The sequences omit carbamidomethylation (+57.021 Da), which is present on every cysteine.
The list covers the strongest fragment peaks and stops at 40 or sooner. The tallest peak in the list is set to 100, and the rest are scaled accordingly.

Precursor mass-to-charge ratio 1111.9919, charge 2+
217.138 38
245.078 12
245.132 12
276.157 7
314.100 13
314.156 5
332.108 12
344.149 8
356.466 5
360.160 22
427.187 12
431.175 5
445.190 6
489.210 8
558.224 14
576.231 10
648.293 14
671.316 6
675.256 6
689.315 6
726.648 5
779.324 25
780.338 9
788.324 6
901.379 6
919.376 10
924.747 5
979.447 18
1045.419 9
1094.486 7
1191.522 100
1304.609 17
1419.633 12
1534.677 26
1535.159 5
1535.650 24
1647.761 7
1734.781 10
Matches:
* MIDESIDDLPDSIMNEEEK, probability 99%
Mods: none | Elemental formula: C91H147N21O39S2 | Calculated monoisotopic mass: 2221.9606 Da | Matched intensity: 80% | Bond coverage: 13 of 18 | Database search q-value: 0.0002 | Cleavage: one end was not made by the enzyme | Order not shown by the fragments: M1-I2, S12-I13, N15-E17, E18-K19
What each peak is: 217.138 = a2, 245.078 = internal DE, 245.132 = b2, 276.157 = y2, 314.100 = internal DES-18, 332.108 = internal DES, 344.149 = internal IDD, 360.160 = b3, 489.210 = b4, 558.224 = b5-18, 576.231 = b5, 648.293 = y5, 671.316 = b6-18, 689.315 = b6, 779.324 = y6, 901.379 = b8-18, 919.376 = b8, 979.447 = y8, 1094.486 = y9, 1191.522 = y10, 1304.609 = y11, 1419.633 = y12, 1534.677 = y13, 1647.761 = y14, 1734.781 = y15

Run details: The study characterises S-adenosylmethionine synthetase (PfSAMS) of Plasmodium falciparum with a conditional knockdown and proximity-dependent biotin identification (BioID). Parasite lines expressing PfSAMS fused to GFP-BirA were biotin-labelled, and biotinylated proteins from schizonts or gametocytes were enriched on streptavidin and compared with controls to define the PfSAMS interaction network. Conditions of this sample: organism: Plasmodium falciparum; strain: NF54; extract: streptavidin pull-down of biotinylated proteins; method: nanoLC-MS/MS Orbitrap Exploris 480 DDA positive mode. Digested with trypsin. The method of fragmentation was HCD.